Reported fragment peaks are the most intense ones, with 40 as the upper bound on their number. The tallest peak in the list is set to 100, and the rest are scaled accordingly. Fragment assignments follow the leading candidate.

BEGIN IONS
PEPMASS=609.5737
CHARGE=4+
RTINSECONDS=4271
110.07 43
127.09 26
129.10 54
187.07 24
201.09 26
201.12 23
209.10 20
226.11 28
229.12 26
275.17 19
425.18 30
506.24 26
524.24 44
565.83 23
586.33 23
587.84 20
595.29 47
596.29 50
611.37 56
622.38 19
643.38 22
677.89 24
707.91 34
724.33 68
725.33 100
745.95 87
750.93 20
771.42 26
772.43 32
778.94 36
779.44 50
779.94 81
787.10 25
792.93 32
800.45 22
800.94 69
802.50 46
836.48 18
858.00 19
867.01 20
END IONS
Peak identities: {"275.17": "y2", "586.33": "y9++", "771.42": "y12++", "209.10": "b2", "425.18": "b4", "524.24": "b5", "595.29": "b6", "724.33": "b7", "129.10": "y1-H2O", "506.24": "b5-H2O", "110.07": "H immonium"}
Putative peptide: HADTVAELGEQIDNLQRVK(carb)QK - very low, 30%
Neutral mass: 2434.266 Da

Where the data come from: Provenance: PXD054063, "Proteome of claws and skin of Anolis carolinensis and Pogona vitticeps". Species listed for the study: Anolis carolinensis and Pogona vitticeps. Sample details: material: back skin. Proteins were digested with trypsin. Fragment spectra were generated by HCD and measured on Orbitrap Exploris 480.